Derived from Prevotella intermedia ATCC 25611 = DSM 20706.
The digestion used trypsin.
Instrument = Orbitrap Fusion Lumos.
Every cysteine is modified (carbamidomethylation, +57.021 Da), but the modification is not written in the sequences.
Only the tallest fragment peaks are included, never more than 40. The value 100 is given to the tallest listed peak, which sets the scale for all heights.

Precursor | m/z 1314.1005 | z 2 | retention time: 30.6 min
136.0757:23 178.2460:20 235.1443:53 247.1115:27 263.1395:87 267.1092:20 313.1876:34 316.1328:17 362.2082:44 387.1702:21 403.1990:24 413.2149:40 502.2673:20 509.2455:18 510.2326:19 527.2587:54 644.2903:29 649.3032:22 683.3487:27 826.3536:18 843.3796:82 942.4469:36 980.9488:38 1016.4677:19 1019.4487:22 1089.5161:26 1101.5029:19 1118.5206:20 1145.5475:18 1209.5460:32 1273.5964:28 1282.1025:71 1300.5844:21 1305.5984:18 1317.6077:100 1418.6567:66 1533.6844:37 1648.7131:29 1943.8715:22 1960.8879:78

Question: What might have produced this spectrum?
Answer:
1. YVVM[Oxidation]SAPSKDDTPMFVCGVNHEK, 99%

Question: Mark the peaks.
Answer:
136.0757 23 Imm-Y
178.2460 20 unassigned
235.1443 53 a2
247.1115 27 int. VM[Oxidation]
263.1395 87 b2
267.1092 20 int. HE
313.1876 34 int. PSK
316.1328 17 unassigned
362.2082 44 b3
387.1702 21 unassigned
403.1990 24 unassigned
413.2149 40 y3
502.2673 20 unassigned
509.2455 18 b4
510.2326 19 y4-NH3
527.2587 54 y4
644.2903 29 int. PSKDDT
649.3032 22 b6-H2O
683.3487 27 y6
826.3536 18 y7-NH3
843.3796 82 y7
942.4469 36 y8
980.9488 38 y17++
1016.4677 19 y18++
1019.4487 22 unassigned
1089.5161 26 y9
1101.5029 19 unassigned
1118.5206 20 unassigned
1145.5475 18 b11-CH4SO
1209.5460 32 b11
1273.5964 28 unassigned
1282.1025 71 precursor-CH4SO++
1300.5844 21 y11-NH3
1305.5984 18 precursor-NH3++
1317.6077 100 y11
1418.6567 66 y12
1533.6844 37 y13
1648.7131 29 y14
1943.8715 22 y17-NH3
1960.8879 78 y17

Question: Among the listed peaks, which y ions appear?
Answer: y3, y4, y6, y7, y8, y9, y11, y12, y13, y14, y17 and y18.

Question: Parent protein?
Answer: Glyceraldehyde-3-phosphate dehydrogenase (gap, A0A0S3UIF6), residues 120 to 142 (not unique: other genes encoding it, 1).